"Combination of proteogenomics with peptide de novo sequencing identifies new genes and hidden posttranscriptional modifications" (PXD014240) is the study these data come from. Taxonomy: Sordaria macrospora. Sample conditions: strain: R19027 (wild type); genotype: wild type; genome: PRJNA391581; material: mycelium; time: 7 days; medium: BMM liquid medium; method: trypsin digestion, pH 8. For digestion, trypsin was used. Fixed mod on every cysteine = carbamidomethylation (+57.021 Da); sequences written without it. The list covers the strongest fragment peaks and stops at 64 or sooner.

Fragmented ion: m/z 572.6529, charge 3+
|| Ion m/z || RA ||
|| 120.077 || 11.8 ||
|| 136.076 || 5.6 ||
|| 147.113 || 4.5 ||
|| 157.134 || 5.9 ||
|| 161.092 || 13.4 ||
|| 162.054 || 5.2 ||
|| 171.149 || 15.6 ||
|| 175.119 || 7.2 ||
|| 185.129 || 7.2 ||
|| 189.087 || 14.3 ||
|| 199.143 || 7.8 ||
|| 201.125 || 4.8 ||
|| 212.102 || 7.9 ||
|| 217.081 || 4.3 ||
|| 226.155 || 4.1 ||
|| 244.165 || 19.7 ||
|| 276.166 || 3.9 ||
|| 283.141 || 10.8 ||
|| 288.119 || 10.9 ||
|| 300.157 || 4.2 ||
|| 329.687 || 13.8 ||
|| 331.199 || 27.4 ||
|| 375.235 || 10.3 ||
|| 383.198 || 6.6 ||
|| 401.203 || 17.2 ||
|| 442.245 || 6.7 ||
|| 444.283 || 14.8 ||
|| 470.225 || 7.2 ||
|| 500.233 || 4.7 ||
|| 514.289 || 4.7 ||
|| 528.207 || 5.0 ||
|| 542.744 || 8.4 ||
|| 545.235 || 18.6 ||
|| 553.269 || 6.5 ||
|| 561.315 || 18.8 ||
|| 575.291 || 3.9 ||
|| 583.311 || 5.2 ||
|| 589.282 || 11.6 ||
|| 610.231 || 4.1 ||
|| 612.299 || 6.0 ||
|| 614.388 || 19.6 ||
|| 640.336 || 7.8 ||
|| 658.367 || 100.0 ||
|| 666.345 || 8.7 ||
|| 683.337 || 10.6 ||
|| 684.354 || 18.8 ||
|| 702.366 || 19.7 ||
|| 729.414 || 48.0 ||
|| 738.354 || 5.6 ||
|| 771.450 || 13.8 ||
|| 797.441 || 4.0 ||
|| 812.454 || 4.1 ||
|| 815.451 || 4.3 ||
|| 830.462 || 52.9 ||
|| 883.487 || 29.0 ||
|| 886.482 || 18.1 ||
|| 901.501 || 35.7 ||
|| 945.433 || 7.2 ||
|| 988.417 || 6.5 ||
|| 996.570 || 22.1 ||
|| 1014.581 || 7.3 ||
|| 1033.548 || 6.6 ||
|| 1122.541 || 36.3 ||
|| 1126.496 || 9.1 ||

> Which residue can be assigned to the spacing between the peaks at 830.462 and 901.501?
It works out to 71.039, which fits alanine (A) (residue mass 71.037).

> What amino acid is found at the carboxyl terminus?
K (lysine).

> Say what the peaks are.
147.113 y1, 157.134 internal AL-CO, 161.092 a2, 185.129 internal AL, 189.087 b2, 201.125 internal SL, 217.081 internal TD, 226.155 y2-H2O, 244.165 y2, 288.119 internal TDA, 300.157 internal DAL, 331.199 y3, 401.203 internal LTDA, 442.245 y9-H2O^2+, 444.283 y4, 500.233 b5-H2O, 589.282 b6, 614.388 y6, 684.354 b7-H2O, 702.366 b7, 729.414 y7, 797.441 b8-H2O, 812.454 y8-H2O, 815.451 b8, 830.462 y8, 883.487 y9-H2O, 886.482 b9, 901.501 y9, 996.570 y10-H2O, 1014.581 y10

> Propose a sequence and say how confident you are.
1. TSLTDALLATN(+0.98)GIISPK (99%)

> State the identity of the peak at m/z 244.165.
The ion y2 accounts for m/z 244.165: the last 2 residues (PK), charge 1+.

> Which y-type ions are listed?
y1, y2, y3, y4, y6, y7, y8, y9 and y10.

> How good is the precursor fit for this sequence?
The m/z should be 572.6524 in theory, so the error is +0.9 ppm.